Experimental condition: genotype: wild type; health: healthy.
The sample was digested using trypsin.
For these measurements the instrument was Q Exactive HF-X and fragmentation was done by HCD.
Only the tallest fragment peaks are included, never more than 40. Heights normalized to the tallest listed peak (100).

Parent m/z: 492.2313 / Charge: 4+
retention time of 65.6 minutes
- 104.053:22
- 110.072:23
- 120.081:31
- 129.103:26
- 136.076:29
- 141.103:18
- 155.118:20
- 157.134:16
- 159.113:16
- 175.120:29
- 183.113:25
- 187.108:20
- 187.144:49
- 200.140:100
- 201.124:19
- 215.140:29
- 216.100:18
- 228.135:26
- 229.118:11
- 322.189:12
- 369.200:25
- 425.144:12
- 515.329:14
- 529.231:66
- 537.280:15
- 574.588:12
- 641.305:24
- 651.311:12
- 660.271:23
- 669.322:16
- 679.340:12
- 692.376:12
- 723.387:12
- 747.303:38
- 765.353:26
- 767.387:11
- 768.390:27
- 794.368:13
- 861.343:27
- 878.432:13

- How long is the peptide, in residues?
  Peptide length = 17 residues.

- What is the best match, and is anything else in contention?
  NIDDGHIININSMC(cam)GHR
Probability: 99%

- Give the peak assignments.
  175.120 (y1); 369.200 (y3); 529.231 (y4); 660.271 (y5); 747.303 (y6); 861.343 (y7); 228.135 (b2); 765.353 (b7); 878.432 (b8); 200.140 (a2); 201.124 (internal ID-CO); 229.118 (internal ID); 425.144 (internal DDGH); 104.053 (imm(M)); 110.072 (imm(H))

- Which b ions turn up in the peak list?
  b2, b7 and b8.